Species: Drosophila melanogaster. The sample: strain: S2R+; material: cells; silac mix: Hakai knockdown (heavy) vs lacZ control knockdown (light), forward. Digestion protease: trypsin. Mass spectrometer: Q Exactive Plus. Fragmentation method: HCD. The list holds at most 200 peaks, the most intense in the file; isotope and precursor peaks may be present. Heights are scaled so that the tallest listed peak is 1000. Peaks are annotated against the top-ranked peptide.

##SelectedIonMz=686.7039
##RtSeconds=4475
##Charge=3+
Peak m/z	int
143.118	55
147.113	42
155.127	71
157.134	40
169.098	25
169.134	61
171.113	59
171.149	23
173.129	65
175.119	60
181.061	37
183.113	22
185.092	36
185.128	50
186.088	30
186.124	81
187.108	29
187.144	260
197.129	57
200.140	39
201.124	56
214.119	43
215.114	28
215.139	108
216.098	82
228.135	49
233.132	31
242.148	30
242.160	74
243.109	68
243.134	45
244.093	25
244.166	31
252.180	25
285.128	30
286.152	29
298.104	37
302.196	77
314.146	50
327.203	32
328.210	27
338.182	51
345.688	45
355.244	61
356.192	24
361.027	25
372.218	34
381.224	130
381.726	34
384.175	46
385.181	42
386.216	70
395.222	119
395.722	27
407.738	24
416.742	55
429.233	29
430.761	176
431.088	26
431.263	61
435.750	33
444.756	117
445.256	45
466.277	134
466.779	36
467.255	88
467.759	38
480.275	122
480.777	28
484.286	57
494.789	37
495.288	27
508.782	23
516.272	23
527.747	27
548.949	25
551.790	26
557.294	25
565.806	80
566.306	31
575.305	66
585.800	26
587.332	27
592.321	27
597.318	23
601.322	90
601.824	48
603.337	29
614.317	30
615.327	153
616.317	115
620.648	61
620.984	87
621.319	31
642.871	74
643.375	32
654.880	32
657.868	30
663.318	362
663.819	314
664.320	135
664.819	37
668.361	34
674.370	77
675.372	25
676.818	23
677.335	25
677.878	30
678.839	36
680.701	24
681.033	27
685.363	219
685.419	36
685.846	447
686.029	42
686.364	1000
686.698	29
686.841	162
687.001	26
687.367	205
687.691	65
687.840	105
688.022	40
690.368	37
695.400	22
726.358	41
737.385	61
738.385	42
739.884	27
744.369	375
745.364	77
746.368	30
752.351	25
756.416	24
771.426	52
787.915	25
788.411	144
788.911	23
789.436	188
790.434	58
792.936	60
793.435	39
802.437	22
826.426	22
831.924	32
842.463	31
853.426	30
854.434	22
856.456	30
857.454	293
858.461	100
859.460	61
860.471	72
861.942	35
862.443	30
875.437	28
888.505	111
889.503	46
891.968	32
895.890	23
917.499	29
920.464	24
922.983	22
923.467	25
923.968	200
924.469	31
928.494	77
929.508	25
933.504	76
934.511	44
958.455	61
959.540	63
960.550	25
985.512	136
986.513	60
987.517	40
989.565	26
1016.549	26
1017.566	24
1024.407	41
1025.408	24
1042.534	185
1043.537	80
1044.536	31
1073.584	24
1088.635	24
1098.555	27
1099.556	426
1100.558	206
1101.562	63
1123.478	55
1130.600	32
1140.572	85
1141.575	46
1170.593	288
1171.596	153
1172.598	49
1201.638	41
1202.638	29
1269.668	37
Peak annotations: 1099.56: y11, 744.37: y6, 857.45: y7, 1170.59: y12, 187.14: a2, 1100.56: y11 isotope, 789.44: b7, 1042.53: y10, 1171.60: y12 isotope, 615.33: y5, 985.51: y9, 466.28: y4-H2O, 480.28: b9++, 395.22: b7++, 444.76: b8++, 888.51: b8, 215.14: b2, 858.46: y7 isotope, 601.32: b13++, 467.26: y4-NH3, 565.81: b12++, 1043.54: y10 isotope, 928.49: y8, 242.16: y2, 155.13: y1, 386.22: b7-H2O++, 243.11: int(AGGG), 173.13: int(LS-CO), 959.54: b9, 1101.56: y11 2nd isotope, 355.24: y3, 859.46: y7 2nd isotope, 986.51: y9 isotope, 171.11: int(VA), 790.43: b7 isotope, 197.13: b2-H2O, 484.29: y4, 201.12: int(LS), 143.12: int(VA-CO), 771.43: b7-H2O, 185.13: int(AI), 228.14: int(VAG), 1172.60: y12 2nd isotope, 601.82: b13++ isotope, 889.50: b8 isotope, 345.69: b6++, 243.13: int(IE), 445.26: b8++ isotope, 726.36: y6-H2O, 1201.64: b13, 987.52: y9 2nd isotope, 157.13: int(AI-CO), 690.37: b6, 1269.67: y13, 435.75: b8-H2O++, 327.20: int(VVAG), 1130.60: b12, 1044.54: y10 2nd isotope, 566.31: b12++ isotope, 186.09: int(AGG), 657.87: b14++, 187.11: int(SV), 429.23: y7++, 603.34: b5, 1202.64: b13 isotope, 686.70: precursor+++, 480.78: b9++ isotope, 592.32: b13-H2O++, 395.72: b7++ isotope, 681.03: precursor-H2O+++ isotope, 585.80: y12++, 960.55: b9 isotope, 787.92: b16++, 557.29: b12-NH3++, 169.10: int(SV-H2O), 680.70: precursor-H2O+++, 1073.58: b11, 508.78: b10++, 597.32: y5-H2O, 183.11: int(LS-H2O)
Candidate peptides:
  TIK[+8.0142]HDSVVAGGGAIEMELSK[+8.0142] - near certain, 99%
Intensity explained: 45% | Backbone bonds with an ion: 16 of 19 | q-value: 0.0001 | Organism: Drosophila melanogaster | Stretches of unproven order: T1-I2, K3-D5